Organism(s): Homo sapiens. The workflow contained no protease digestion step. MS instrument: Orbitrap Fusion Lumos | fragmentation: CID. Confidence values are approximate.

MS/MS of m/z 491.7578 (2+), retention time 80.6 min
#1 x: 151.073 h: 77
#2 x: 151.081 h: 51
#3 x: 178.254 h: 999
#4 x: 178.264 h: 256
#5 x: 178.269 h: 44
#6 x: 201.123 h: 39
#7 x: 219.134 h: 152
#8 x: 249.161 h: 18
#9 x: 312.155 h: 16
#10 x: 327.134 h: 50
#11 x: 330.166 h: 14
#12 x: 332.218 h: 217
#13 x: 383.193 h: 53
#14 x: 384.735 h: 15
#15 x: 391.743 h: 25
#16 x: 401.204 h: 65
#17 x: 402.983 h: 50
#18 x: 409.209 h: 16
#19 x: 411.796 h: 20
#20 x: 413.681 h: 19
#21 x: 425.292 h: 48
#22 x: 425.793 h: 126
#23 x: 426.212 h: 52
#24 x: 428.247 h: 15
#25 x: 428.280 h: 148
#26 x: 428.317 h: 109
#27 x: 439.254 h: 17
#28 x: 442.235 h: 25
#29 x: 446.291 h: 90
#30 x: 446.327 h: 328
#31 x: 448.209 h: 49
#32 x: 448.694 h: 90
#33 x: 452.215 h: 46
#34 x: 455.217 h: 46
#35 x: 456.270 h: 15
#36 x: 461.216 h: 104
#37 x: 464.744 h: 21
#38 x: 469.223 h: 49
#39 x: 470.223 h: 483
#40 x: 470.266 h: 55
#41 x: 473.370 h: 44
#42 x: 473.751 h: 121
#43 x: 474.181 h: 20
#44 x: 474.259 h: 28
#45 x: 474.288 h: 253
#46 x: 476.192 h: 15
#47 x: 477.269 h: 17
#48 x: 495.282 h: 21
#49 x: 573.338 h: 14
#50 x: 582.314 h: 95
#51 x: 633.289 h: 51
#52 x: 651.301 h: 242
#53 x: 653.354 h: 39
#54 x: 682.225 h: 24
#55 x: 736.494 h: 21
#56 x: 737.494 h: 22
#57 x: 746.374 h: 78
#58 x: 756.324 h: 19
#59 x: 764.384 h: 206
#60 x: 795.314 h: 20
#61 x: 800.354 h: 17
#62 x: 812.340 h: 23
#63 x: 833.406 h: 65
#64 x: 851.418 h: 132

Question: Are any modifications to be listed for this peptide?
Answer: No.

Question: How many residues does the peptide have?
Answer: Length: 9 residues.

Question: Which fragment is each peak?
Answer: y2 +SL = 219.134, y3 +L = 332.218, y4 +Y = 495.282, y5 +S = 582.314, y6 +A = 653.354, b3 +ESI = 330.166, b4 +A = 401.204, b6 +SY = 651.301, b7 +L = 764.384, b8 +S = 851.418, y2-H2O = 201.123, y4-H2O = 477.269, b3-H2O = 312.155, b4-H2O = 383.193, b5-H2O = 470.223, b6-H2O = 633.289, b7-H2O = 746.374, b8-H2O = 833.406

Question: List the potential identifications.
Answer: ESIASYLSL
Probability: 99%